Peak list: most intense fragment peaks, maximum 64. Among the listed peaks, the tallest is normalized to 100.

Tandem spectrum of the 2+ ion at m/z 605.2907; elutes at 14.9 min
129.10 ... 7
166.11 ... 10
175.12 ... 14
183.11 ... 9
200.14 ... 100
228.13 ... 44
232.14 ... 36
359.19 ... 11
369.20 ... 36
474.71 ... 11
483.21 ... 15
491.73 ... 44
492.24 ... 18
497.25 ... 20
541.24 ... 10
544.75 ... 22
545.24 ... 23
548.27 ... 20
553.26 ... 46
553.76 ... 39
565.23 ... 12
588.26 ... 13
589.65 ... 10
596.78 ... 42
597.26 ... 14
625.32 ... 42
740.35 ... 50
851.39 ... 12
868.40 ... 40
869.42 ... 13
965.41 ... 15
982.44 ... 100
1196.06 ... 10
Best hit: NLNQDQQHGR - very strong
Calculated monoisotopic mass: 1208.5646 Da
Matched intensity: 67%
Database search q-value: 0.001
From protein: Semenogelin-1 (SEMG1, P04279)
Position in protein: 272-281
Protein's organism: Homo sapiens
Assignments:
  175.12 y1
  200.14 a2
  228.13 b2
  232.14 y2
  369.20 y3
  483.21 y8-NH3 2+
  491.73 y8 2+
  548.27 y9 2+
  596.78 precursor-NH3 2+
  625.32 y5
  740.35 y6
  851.39 y7-NH3
  868.40 y7
  965.41 y8-NH3
  982.44 y8

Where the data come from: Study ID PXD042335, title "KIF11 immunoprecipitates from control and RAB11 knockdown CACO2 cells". Species of origin: Homo sapiens. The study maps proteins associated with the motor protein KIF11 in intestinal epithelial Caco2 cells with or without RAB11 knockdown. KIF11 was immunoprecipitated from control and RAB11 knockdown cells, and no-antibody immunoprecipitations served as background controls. Anti-KIF11 immunoprecipitation with protein G agarose; SDS-PAGE, Sypro Ruby/Coomassie staining, gel slices pooled into high and low molecular weight samples; in-gel trypsin digestion, C18 desalting; LC-MS/MS on Q Exactive HF. Recorded for this sample: strain: Caco2; material: cell lysate immunoprecipitate. The sample was digested using trypsin. Spectra were recorded on Q Exactive HF using HCD fragmentation.